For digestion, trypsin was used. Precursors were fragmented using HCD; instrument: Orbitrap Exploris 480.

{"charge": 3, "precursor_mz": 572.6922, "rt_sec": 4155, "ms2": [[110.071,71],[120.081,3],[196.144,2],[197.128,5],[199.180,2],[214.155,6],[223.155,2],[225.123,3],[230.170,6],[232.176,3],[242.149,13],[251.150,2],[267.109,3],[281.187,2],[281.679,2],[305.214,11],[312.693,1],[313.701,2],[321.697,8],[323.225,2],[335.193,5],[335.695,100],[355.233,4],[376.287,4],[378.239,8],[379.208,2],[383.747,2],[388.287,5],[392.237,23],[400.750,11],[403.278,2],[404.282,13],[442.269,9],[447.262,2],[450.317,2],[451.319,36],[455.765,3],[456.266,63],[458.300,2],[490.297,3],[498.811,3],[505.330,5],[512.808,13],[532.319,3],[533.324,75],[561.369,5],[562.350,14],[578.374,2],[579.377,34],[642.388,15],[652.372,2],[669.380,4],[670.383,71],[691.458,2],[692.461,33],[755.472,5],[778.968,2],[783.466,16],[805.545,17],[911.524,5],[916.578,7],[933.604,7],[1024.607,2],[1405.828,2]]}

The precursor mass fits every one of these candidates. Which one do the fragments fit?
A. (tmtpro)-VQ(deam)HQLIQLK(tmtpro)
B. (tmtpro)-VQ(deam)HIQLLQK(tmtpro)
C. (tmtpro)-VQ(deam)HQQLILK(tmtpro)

Option B. Matches among the b and y ions: 12 for A, 16 for B and 5 for C.

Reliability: 99%
Annotation: b3++ at 335.695, b2+ at 533.324, H immonium at 110.071, b3+ at 670.383, b5++ at 456.266, y1+ at 451.319, y2+ at 579.377, y3+ at 692.461, b4++ at 392.237, y4+ at 805.545, b4+ at 783.466, a3+ at 642.388, y2-NH3+ at 562.350, b6++ at 512.808, b1+ at 404.282, internal-IQ at 242.149, tag ion at 305.214, y5+ at 933.604, y5-NH3+ at 916.578, internal-IQ-CO at 214.155, y2-H2O+ at 561.369, b5+ at 911.524, a4+ at 755.472, a2+ at 505.330, internal-IQL at 355.233, a1+ at 376.287, internal-Q(deam)H at 267.109, y2-NH3++ at 281.679, internal-HI-CO at 223.155, b6+ at 1024.607, internal-HI at 251.150, b3-H2O+ at 652.372, b5-H2O++ at 447.262, y4++ at 403.278, internal-HIQ at 379.208